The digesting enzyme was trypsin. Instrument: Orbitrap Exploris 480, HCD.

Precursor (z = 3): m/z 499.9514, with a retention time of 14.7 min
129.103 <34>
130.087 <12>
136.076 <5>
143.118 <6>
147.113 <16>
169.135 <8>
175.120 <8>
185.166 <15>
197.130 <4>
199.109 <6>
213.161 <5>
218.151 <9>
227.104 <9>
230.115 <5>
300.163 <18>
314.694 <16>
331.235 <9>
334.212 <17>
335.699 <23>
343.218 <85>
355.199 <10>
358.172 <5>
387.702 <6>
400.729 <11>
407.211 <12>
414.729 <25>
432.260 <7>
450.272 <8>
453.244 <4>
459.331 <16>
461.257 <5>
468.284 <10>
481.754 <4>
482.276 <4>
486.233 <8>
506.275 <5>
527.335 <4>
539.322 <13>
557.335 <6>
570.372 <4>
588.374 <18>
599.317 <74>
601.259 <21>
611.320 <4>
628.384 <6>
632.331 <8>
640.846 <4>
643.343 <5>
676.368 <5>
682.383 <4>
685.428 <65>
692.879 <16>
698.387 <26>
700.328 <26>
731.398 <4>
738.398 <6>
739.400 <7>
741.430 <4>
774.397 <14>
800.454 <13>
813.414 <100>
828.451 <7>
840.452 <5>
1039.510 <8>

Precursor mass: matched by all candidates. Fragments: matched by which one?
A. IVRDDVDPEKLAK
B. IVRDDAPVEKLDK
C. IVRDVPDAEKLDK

A

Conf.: confident
What each peak is:
813.414: b7
343.218: y6++
599.317: b5
685.428: y6
129.103: y1-H2O
698.387: b6
588.374: y5
300.163: b5++
334.212: y6-H2O++
692.879: y12++
147.113: y1
459.331: y4
185.166: a2
539.322: internal PEKLA
800.454: y7
407.211: b7++
130.087: y1-NH3
400.729: y7++
468.284: internal PEKL
355.199: internal PEK
331.235: y3
227.104: internal PE
218.151: y2
632.331: b11-NH3++
486.233: internal VRDD
1039.510: b9
199.109: internal PE-CO
213.161: b2
643.343: y11++
676.368: b12++
640.846: b11++